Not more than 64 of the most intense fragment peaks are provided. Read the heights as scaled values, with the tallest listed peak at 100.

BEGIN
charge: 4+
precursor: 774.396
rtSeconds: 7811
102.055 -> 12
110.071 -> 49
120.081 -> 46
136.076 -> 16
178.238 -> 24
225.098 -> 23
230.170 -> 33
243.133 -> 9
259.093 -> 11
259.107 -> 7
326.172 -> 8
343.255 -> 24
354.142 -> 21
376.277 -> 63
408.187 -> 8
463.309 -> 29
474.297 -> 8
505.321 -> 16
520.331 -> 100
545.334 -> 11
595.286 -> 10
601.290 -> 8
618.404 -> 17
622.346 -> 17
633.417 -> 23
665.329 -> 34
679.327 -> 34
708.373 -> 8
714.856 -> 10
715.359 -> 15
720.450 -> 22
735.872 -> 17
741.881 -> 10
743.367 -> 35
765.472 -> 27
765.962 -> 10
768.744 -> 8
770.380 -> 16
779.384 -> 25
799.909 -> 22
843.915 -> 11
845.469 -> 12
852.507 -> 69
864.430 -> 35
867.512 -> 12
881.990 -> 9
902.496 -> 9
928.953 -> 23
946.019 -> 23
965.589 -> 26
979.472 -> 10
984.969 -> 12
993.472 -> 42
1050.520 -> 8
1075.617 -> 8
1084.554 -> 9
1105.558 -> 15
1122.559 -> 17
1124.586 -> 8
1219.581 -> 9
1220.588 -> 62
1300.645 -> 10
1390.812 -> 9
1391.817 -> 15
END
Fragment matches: y1 +K[TMT6plex] 376.277, y2 +S 463.309, y3 +G 520.331, y4 +L 633.417, y5 +S 720.450, y6 +F 867.512, b2 +SH 225.098, b3 +E 354.142, b5 +LQ 595.286, b6 +L 708.373, b10²⁺ 601.290, b11 +V 1300.645, b12²⁺ +Q 714.856, b13²⁺ +G 743.367, b14²⁺ +L 799.909, b15²⁺ +E 864.430, b16²⁺ +E 928.953, b17²⁺ +E 993.472, EL internal 243.133, EE internal 259.093, Imm-E 102.055, Imm-H 110.071, Imm-F 120.081, cleaved tag 230.170, b12²⁺ 13C 715.359
Top candidate: SHELQLNNHQVQGLEEELEFSLGSK[TMT6plex]
Assignment confidence: 0.99
Modifications: a TMT 6/10/11-plex tag on K25 | Share of listed intensity explained: 50% | Backbone bonds with an ion: 18 of 24 | Source protein: C4a anaphylatoxin (A0ABI7YU38) | Location: 1445-1469 | Organism: Felis catus

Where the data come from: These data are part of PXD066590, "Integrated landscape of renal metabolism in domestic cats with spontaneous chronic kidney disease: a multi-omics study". Biological source: Felis catus. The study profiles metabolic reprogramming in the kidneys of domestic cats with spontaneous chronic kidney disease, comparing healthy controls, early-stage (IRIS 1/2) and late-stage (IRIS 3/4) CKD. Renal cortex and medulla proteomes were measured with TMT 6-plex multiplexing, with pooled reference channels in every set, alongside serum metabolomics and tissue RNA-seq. Recorded for this sample: material: kidney medulla. Enzymatic digestion was performed using trypsin. The mass spectrometer used for acquisition was Orbitrap Fusion Lumos.